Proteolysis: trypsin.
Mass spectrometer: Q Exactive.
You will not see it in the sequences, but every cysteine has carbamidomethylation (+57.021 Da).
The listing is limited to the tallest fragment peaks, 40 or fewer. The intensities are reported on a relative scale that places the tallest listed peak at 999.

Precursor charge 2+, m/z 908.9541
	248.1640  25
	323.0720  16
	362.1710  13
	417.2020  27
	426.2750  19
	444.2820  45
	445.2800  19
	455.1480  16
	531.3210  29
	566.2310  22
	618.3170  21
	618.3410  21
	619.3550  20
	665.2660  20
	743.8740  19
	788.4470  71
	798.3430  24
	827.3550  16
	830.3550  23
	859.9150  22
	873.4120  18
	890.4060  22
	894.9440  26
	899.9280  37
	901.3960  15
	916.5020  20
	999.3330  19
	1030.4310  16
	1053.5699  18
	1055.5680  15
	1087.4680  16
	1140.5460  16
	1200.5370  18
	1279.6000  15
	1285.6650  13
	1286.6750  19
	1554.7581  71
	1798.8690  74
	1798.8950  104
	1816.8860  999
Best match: DVFRDMHQ(+0.98)GLKDVGAK, probability 0.65
Neutral mass: 1815.894 Da
Fragment matches: {"b3": 362.1710, "b7": 901.3960, "y9": 916.5020, "b8": 1030.4310, "y10": 1053.5699, "b9": 1087.4680, "b10": 1200.5370, "prec": 1816.8860}